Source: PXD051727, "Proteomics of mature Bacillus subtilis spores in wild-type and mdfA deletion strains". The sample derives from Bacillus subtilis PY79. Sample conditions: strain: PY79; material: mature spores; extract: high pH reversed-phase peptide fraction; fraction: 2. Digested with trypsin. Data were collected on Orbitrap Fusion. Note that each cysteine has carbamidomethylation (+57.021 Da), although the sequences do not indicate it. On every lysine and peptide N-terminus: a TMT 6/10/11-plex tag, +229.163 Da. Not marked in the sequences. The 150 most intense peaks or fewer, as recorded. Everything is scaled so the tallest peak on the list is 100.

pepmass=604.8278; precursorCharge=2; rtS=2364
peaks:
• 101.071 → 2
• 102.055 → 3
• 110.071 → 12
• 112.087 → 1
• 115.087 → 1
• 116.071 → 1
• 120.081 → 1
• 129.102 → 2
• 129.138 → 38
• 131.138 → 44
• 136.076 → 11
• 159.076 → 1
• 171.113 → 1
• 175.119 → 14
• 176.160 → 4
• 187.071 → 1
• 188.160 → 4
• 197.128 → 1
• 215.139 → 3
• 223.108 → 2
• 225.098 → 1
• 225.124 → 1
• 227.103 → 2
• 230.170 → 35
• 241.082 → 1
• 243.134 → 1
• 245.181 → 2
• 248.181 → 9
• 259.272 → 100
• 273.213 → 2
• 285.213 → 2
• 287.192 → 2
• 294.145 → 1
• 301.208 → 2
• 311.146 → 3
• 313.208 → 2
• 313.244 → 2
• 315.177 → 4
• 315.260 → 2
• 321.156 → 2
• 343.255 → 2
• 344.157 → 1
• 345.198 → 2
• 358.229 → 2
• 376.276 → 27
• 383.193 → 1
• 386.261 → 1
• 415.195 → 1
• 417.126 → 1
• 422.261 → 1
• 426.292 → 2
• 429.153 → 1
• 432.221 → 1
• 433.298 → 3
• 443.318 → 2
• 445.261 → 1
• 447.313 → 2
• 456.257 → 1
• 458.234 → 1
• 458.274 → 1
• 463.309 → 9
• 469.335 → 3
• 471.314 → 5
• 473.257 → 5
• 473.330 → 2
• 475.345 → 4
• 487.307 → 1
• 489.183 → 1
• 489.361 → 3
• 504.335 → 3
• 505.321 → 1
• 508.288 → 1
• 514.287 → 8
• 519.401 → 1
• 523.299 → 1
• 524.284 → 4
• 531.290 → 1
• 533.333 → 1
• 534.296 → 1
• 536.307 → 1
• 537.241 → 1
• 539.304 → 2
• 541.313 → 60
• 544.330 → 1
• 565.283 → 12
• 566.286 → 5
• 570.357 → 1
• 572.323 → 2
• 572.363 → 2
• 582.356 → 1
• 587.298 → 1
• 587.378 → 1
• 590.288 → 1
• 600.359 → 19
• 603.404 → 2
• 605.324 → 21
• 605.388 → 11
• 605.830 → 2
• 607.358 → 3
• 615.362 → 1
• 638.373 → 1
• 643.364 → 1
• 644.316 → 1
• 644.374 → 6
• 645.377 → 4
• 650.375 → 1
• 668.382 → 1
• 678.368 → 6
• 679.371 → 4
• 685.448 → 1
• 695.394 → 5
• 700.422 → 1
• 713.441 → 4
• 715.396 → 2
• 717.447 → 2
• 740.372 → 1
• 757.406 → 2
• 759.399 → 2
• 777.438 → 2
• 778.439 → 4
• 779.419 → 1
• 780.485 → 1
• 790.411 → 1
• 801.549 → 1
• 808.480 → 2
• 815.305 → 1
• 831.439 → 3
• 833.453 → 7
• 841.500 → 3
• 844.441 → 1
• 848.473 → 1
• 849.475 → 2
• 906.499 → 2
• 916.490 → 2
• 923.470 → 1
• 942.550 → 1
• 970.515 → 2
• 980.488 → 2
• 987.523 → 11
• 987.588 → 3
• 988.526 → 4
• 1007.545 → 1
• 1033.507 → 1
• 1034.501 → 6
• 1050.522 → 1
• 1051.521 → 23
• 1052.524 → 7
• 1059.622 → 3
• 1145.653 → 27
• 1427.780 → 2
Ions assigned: 175.119 -> y(1) +R; 432.221 -> y(4) +AGE; 531.290 -> y(5) +V; 644.374 -> y(6) +I; 759.399 -> y(7) +D; 287.192 -> b(1) +G; 565.283 -> b(3) +YD; 678.368 -> b(4) +I; 777.438 -> b(5) +V; 848.473 -> b(6) +A; 344.157 -> y(3)-17; 415.195 -> y(4)-17; 422.261 -> a(2); 650.375 -> a(4); 102.055 -> immonium E; 112.087 -> immonium R-17; 136.076 -> immonium Y; 230.170 -> intact tag; 129.138 -> reporter ion; 131.138 -> reporter ion; 566.286 -> b(3) M+1; 645.377 -> y(6) M+1; 679.371 -> b(4) M+1
Best candidate: GYDIVAGER
P(correct): 90%
Mods: only the fixed ones
Calculated monoisotopic mass: 1207.6400 Da
Precursor mass error: +0.9 ppm
Bond coverage: 7 of 8
Residues whose order the peaks leave open: G7-E8